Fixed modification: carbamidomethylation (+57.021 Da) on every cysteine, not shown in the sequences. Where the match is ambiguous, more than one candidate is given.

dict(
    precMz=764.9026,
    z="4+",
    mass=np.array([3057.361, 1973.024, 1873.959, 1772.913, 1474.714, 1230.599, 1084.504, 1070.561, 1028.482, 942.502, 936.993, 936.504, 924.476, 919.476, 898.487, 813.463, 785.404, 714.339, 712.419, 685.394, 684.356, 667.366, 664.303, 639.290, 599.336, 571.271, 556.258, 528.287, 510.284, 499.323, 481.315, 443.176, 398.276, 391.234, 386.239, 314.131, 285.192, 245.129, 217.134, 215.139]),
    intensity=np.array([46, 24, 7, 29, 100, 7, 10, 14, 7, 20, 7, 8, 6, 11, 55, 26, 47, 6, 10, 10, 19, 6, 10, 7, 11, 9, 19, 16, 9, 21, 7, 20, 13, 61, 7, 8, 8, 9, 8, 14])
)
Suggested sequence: TLKPDTEIWTVGKLPFCQETLAHPFK, 0.99
Chemical formula: C142H218N34O39S
Theoretical neutral mass: 3055.5841 Da
Share of listed intensity explained: 73%
Bond coverage: 15 of 25
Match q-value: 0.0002
Observed mass: 3055.581 Da
Residues whose order the peaks leave open: T1-L2, K3-E7, G12-L14, P15-F16, P24-K26
Assigned peaks: 1474.714 [y12]; 391.234 [y3]; 898.487 [b8]; 785.404 [b7]; 1772.913 [y15]; 813.463 [y7]; 1973.024 [y17]; 443.176 [internal PDTE]; 942.502 [y8]; 556.258 [internal PDTEI]; 528.287 [y4]; 1070.561 [y9]; 215.139 [b2]; 398.276 [internal VGKL]; 599.336 [y5]; 712.419 [y6]; 245.129 [internal PF]; 510.284 [y4-18]; 936.504 [y16(2+)]; 217.134 [internal PF-28]; 285.192 [internal VGK]; 1230.599 [y10]; 386.239 [internal TVGK]

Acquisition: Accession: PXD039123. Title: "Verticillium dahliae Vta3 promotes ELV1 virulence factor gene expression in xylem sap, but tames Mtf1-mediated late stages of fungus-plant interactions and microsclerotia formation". Organism: Verticillium dahliae JR2. Mycelium grown 5 days in potato dextrose medium; protein extraction, GFP-Trap agarose pull-down, chloroform-methanol extraction, trypsin digest with RapiGest, StageTip cleanup; nanoLC-MS/MS on Q Exactive HF (HCD), MaxQuant/Perseus label-free analysis. Experimental condition: strain: JR2; material: mycelium; medium: potato dextrose medium; time: 5 days growth; extract: GFP-Trap pull-down eluate. Peptides were generated by digestion with trypsin. Spectra from Q Exactive HF. Charge deconvolution was applied to those fragments whose charge was readable.